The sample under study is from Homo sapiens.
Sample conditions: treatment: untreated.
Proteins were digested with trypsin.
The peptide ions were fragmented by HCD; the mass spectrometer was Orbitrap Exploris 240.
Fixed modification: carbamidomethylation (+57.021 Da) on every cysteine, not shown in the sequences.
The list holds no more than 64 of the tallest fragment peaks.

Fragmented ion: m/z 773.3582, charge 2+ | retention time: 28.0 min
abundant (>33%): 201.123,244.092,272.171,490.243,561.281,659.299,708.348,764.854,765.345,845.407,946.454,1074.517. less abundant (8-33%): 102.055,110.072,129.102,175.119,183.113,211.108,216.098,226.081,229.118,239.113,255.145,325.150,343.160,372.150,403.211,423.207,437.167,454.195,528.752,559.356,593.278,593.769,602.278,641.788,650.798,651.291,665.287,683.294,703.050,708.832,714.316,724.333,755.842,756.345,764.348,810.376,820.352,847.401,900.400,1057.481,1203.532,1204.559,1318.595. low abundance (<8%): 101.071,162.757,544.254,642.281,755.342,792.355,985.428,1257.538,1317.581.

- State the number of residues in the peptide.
  It has 13 residues.

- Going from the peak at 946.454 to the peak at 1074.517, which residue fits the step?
  The difference is 128.063, which corresponds to glutamine (Q), residue mass 128.059.

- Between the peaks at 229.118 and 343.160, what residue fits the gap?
  With a residue mass of 114.043, asparagine (N) matches the gap of 114.042.

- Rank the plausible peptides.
  EVNEQTHFASMPR
Reliability: 99%

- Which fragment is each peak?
  101.07: imm. Q, 102.06: a_1, 110.07: imm. H, 175.12: y_1, 201.12: a_2, 211.11: b_2-H2O, 216.10: int NE-CO, 226.08: int NE-H2O, 229.12: b_2, 239.11: int TH, 244.09: int NE, 255.15: y_2-NH3, 272.17: y_2, 325.15: b_3-H2O, 343.16: b_3, 372.15: int NEQ, 403.21: y_3, 423.21: y_7^2, 454.20: b_4-H2O, 490.24: y_4, 528.75: y_9-H2O^2, 544.25: y_5-NH3, 561.28: y_5, 593.28: y_10-H2O^2, 593.77: y_10-NH3^2, 602.28: y_10^2, 659.30: y_11^2, 683.29: b_6-H2O, 708.35: y_6, 708.83: y_12^2, 764.35: precursor-H2O^2, 764.85: precursor-H2O^2+i, 820.35: b_7-H2O, 845.41: y_7, 946.45: y_8, 985.43: b_8, 1057.48: y_9-NH3, 1074.52: y_9

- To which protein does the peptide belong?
  NF-kappa-B-repressing factor (NKRF, O15226), residues 82 to 94.

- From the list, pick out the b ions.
  b2, b3 and b8.